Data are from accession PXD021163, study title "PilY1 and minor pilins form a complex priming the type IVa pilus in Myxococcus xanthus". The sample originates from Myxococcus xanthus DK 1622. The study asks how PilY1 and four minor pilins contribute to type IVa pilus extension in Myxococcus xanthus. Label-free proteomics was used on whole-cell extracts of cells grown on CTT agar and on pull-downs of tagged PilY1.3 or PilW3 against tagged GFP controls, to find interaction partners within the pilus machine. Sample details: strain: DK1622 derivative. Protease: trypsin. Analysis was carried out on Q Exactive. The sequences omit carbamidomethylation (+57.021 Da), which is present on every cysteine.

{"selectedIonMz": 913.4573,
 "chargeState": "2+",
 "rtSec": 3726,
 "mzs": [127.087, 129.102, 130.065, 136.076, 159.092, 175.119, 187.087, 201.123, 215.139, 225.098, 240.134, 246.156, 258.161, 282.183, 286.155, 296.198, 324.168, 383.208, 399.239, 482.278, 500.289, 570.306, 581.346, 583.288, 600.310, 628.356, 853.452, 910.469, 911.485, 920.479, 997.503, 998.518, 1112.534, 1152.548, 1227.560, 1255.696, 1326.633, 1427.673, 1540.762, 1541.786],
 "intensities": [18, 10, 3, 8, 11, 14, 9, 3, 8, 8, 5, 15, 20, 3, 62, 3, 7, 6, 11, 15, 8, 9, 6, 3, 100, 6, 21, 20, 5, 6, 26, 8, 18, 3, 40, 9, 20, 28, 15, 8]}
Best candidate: VWLTVDDSGPGVPQEAR
Chance of being right: 99%
Theoretical neutral mass: 1824.9006 Da; Mass error: -0.3 ppm; Backbone bonds with an ion: 11 of 16; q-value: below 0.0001; Source protein: histidine kinase (MXAN_4244, Q1D4K4); Measured neutral mass: 1824.900 Da; Order taken from the database: V1-W2, P10-V12, P13-E15
Interpreted peaks:
* 600.31 = y5
* 286.16 = b2
* 1227.56 = y12
* 1427.67 = y14
* 997.50 = y10
* 853.45 = y8
* 258.16 = a2
* 910.47 = y9
* 1326.63 = y13
* 1112.53 = y11
* 482.28 = b4-18
* 246.16 = y2
* 1540.76 = y15
* 175.12 = y1
* 399.24 = b3
* 159.09 = imm(W)
* 500.29 = b4
* 215.14 = internal LT
* 581.35 = b5-18
* 201.12 = internal TV
* 583.29 = y5-17